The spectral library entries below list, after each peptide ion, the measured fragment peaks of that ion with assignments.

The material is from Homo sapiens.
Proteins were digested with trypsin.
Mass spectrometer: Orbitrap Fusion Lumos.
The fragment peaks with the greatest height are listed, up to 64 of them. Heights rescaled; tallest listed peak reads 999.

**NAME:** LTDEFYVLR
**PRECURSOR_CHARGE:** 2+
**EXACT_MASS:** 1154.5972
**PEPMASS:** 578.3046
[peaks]
120.080, 114 (imm F)
129.102, 132
130.086, 43
136.076, 49 (imm Y)
141.102, 153
142.122, 71
147.112, 98
152.106, 41
155.117, 38
157.133, 118
169.096, 120
171.112, 56
173.128, 92
175.119, 73 (y1)
178.220, 81
181.098, 66
185.129, 40
187.144, 138 (a2)
199.107, 74
199.181, 40
201.123, 80
215.139, 81 (b2)
217.082, 62
226.118, 85
226.155, 121
239.113, 85
244.165, 999
252.134, 93
270.145, 111
280.165, 73
288.202, 38 (y2)
298.176, 60
312.156, 47 (b3-H2O)
314.209, 45
330.167, 42 (b3)
341.220, 67
351.203, 64
352.198, 141
359.192, 43
369.213, 75
387.270, 45 (y3)
431.178, 54
437.276, 38
458.259, 53
465.283, 152
526.252, 40
544.259, 59
550.345, 102 (y4)
674.337, 175
697.406, 129 (y5)
714.435, 62
787.419, 250
826.449, 120 (y6)
841.433, 58
857.329, 187
886.493, 169
913.456, 40
929.512, 123
941.475, 431 (y7)
970.413, 75
971.418, 85
987.540, 185
1042.524, 177 (y8)
1052.493, 53
Assignment confidence: very high, 99%